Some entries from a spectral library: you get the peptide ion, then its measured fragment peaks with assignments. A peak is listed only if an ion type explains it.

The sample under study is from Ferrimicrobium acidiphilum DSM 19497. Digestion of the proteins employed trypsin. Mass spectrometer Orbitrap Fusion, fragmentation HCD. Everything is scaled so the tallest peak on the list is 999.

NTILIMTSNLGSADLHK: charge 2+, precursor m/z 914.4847
1273.621=999 "y12"|1386.705=661 "y13"|1142.581=644 "y11"|442.267=484 "b4"|329.182=453 "b3"|1499.791=391 "y14"|1041.535=262 "y10"|727.373=244 "y7"|216.098=208 "b2"|311.171=191 "b3-H2O"|
1255.620=137 "y12-H2O"|555.349=120 "b5"|954.502=118 "y9"|397.254=115 "y3"|1369.680=96 "y13-NH3"|537.335=89 "b5-H2O"|424.257=83 "b4-H2O"|840.452=81 "y8"|301.186=80 "a3"|284.174=74 "y2"|
1368.690=67 "y13-H2O"|670.352=60 "y6"|583.325=58 "y5"|750.399=54 "y14²⁺"|188.103=53 "a2"|227.176=52 "IL internal"|1125.564=49 "y11-NH3"|198.088=46 "b2-H2O"|1612.871=43 "y15"|147.112=42 "y1"|
1124.570=40 "y11-H2O"|425.243=39 "b4-NH3"
Estimated confidence: almost certain, 99%

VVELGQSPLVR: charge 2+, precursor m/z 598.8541
756.436=999 "y7"|998.562=843 "y9"|869.520=570 "y8"|199.144=407 "b2"|171.149=394 "a2"|328.187=353 "b3"|571.357=278 "y5"|484.325=196 "y4"|699.415=173 "y6"|980.553=75 "y9-H2O"|
175.119=57 "y1"|215.139=56 "EL-CO internal"|441.271=49 "b4"|739.409=49 "y7-NH3"|229.118=46 "VE internal"|499.786=42 "y9²⁺"|1097.631=39 "y10"|342.203=33 "VEL internal"|413.276=32 "a4"|435.265=31 "y8²⁺"|
549.322=29 "y10²⁺"|243.135=29 "EL internal"|370.207=24 "y7-NH3²⁺"|399.225=22 "VELG internal"|186.087=22 "GQ internal"|299.172=22 "LGQ internal"|490.780=21 "y9-H2O²⁺"|274.188=20 "y2"|589.852=20 "parent-H2O²⁺"|225.123=18 "EL-H2O internal"|
498.293=18 "b5"|626.348=16 "b6"|300.191=16 "a3"|852.488=15 "y8-NH3"|682.386=13 "y6-NH3"|201.124=13 "VE-CO internal"|738.431=12 "y7-H2O"|428.213=11 "ELGQ internal"|713.387=11 "b7"|300.156=10 "ELG internal"
Estimated confidence: almost certain, 99%

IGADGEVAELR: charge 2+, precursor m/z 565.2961
1016.499=999 "y10"|773.415=537 "y7"|888.442=500 "y8"|587.352=356 "y5"|171.113=322 "b2"|959.478=304 "y9"|488.283=289 "y4"|288.203=142 "y2"|716.394=121 "y6"|357.177=100 "b4"|
242.150=79 "b3"|998.488=65 "y10-H2O"|417.246=64 "y3"|175.119=53 "y1"|244.093=46 "GAD internal"|143.118=45 "a2"|187.071=44 "AD internal"|556.291=33 "parent-H2O²⁺"|302.099=31 "DGE internal"|129.066=26 "GA internal"|
543.243=22 "b6"|870.432=20 "y8-H2O"|373.136=19 "ADGE internal"|525.232=18 "b6-H2O"|499.750=18 "y10-H2O²⁺"|941.467=18 "y9-H2O"|286.140=17 "GEV internal"|301.115=17 "GADG internal"|515.245=15 "a6"|755.408=13 "y7-H2O"|
159.076=13 "AD-CO internal"|396.188=11 "b5-H2O"|698.379=11 "y6-H2O"|471.252=11 "y4-NH3"|271.177=11 "y2-NH3"|401.167=10 "DGEV internal"
Estimated confidence: almost certain, 99%

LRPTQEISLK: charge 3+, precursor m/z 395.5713
253.167=999 "b2-NH3"|347.229=627 "y3"|460.314=595 "y4"|725.395=543 "b6"|589.356=536 "y5"|270.193=519 "b2"|468.299=510 "b4"|147.112=483 "y1"|700.389=449 "y6-NH3"|450.286=331 "b4-H2O"|
130.086=318 "y1-NH3"|596.356=292 "b5"|129.102=273 "y1-H2O"|260.196=256 "y2"
Estimated confidence: almost certain, 99%